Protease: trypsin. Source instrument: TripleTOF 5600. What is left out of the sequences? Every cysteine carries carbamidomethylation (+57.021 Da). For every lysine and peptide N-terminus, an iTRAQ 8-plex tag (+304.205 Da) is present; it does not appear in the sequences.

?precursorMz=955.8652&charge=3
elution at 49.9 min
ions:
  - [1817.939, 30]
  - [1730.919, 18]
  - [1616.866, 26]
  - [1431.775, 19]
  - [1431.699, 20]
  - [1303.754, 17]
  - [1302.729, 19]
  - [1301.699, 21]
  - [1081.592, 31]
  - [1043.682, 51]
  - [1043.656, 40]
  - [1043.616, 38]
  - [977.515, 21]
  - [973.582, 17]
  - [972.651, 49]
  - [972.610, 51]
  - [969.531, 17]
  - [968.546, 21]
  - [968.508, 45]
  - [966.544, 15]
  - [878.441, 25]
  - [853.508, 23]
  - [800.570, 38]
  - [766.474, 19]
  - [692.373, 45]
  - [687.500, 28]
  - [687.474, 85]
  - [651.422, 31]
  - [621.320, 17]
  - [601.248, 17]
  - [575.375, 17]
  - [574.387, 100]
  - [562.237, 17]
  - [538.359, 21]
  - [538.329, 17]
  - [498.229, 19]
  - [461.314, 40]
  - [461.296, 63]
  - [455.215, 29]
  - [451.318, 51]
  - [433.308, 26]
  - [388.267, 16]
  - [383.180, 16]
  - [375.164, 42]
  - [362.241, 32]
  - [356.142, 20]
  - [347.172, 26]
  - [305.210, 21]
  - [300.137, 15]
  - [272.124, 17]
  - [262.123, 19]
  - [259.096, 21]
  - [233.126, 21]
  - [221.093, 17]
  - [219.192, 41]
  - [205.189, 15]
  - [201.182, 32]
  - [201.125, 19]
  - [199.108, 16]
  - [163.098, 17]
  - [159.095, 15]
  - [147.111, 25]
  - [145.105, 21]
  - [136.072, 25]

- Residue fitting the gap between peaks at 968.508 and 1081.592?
  The gap comes to 113.084. The residue that fits is leucine or isoleucine (L/I), residue mass 113.084.

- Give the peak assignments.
  451.318 (y1 +K), 538.359 (y2 +S), 651.422 (y3 +I), 766.474 (y4 +D), 853.508 (y5 +S), 968.508 (y6 +N(+0.98)), 1081.592 (y7 +L), 1301.699 (y9 +GY), 362.241 (b1 +G), 461.296 (b2 +V), 574.387 (b3 +I), 687.474 (b4 +I), 800.570 (b5 +L), 972.610 (b7 +GD), 1043.656 (b8 +A), 1303.754 (b10 +PY), 433.308 (a2)

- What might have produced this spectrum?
  1. GVIILGDAPYNFGYLN(+0.98)SDISK (prob. 0.85)
2. GVIILGDAPYNFGYLNSDISK as its M+1 isotope (prob. 0.10)
Deamidation and a 13C precursor both add about 1 Da.

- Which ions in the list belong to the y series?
  y1, y2, y3, y4, y5, y6, y7 and y9.

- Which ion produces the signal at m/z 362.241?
  The identity of the m/z 362.241 peak is b1: the first residue (G), charge 1+.

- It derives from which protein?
  Peptidase A1 domain-containing protein (Ahy_A09g043452, A0A445BI98), residues 209 to 229.